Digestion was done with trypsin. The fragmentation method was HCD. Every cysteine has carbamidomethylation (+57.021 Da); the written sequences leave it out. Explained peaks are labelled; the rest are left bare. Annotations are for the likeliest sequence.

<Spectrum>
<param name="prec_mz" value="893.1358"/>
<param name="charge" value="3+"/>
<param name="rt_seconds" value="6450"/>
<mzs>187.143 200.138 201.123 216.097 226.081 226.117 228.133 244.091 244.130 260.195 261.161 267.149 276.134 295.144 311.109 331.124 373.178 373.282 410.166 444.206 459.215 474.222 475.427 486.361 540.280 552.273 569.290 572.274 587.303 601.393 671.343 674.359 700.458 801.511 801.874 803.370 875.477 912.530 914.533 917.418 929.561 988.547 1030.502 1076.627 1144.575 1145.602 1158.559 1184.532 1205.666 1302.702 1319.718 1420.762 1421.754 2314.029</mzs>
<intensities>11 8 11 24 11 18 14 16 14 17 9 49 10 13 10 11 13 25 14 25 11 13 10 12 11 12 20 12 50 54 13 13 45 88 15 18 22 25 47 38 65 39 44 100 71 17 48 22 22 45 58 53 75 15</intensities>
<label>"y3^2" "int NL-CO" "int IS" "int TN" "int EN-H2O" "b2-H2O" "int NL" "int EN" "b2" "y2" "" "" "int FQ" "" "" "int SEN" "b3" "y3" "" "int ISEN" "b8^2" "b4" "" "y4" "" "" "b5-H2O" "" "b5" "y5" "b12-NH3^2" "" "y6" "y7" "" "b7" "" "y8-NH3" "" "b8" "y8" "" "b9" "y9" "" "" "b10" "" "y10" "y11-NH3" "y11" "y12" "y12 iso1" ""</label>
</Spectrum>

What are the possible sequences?
DKETISENLQVTNEFQTVDLLIK, confident, 99%

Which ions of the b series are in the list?
b2, b3, b4, b5, b7, b8, b9 and b10.

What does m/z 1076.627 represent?
The annotation at m/z 1076.627 is y9, which stands for the last 9 residues (FQTVDLLIK), charge 1+.

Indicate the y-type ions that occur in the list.
y2, y3, y4, y5, y6, y7, y8, y9, y10, y11 and y12.

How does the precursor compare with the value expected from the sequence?
The mass error is -0.1 ppm, as the calculated m/z is 893.1359.